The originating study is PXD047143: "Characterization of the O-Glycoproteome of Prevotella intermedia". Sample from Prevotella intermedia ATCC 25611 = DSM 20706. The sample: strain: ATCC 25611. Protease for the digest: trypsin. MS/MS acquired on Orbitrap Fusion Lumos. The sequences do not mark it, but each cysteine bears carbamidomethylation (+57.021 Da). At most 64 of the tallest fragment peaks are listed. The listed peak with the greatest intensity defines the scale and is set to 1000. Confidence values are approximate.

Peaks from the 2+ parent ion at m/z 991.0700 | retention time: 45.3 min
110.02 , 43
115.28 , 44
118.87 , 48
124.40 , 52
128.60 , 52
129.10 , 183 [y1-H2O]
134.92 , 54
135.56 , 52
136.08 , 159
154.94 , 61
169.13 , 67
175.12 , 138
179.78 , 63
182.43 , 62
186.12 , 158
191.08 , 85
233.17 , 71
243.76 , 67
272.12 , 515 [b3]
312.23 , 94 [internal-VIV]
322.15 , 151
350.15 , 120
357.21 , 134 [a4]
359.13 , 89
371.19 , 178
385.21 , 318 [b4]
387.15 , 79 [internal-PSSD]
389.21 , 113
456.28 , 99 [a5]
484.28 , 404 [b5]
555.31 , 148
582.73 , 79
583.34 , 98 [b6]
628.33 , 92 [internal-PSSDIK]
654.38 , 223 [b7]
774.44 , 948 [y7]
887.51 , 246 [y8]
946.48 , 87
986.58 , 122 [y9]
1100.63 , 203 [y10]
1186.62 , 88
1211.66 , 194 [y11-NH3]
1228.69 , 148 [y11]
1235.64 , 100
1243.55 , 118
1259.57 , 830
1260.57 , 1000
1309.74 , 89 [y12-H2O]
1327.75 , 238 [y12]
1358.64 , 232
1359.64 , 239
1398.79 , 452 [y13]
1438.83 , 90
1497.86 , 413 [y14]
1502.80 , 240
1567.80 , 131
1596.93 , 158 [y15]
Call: GDVIVVAVQNVIPSSDIKK, 99%
Mods: none
Monoisotopic mass: 1980.1255 Da
Precursor error: -0.0 ppm
Explained intensity: 51%
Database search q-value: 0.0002
From protein: Large ribosomal subunit protein uL14 (rplN, A0A0H5B628)
Protein's organism: Prevotella intermedia
Precursor neutral mass: 1980.125 Da
Cleavage: one end was not made by the enzyme
Order not fixed by the main ion series: G1-V3, P13-K19